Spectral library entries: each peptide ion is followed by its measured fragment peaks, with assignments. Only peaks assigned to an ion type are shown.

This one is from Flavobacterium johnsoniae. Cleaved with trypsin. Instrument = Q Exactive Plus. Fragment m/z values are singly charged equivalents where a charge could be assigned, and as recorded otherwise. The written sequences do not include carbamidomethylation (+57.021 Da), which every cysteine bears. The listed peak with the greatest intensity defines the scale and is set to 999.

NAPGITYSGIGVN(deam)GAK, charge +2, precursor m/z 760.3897
129.10 312 y1-H2O
130.09 155 y1-NH3
136.08 363 imm(Y)
147.11 227 y1
155.08 441 int. PG
158.09 277 a2
186.09 177 b2
215.14 186 int. IT
258.14 79 y3-NH3
268.17 308 int. PGI
275.17 273 y3
340.16 76 b4
390.20 361 y4
546.29 292 y6
667.86 655 y14++
716.39 216 y8
786.41 79 y9-NH3
803.44 461 y9
966.48 395 y10
1067.53 999 y11
1237.63 222 y13
1334.68 219 y14
Reliability: 99%

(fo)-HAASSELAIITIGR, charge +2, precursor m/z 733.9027
102.06 180 imm(E)
110.07 569 imm(H)
166.06 660 b1
175.12 219 y1
209.10 238 a2
232.14 117 y2
237.10 999 b2
280.14 106 a3
290.12 182 b3-H2O
308.14 509 b3
377.16 125 b4-H2O
395.17 206 b4
446.27 254 y4
464.19 130 b5-H2O
559.36 235 y5
593.23 121 b6-H2O
611.24 146 b6
672.44 221 y6
724.33 221 b7
743.48 299 y7
795.37 151 b8
856.56 341 y8
880.45 157 a9
908.45 138 b9
985.61 287 y9
1072.64 467 y10
1159.66 649 y11
1230.70 658 y12
Reliability: 85%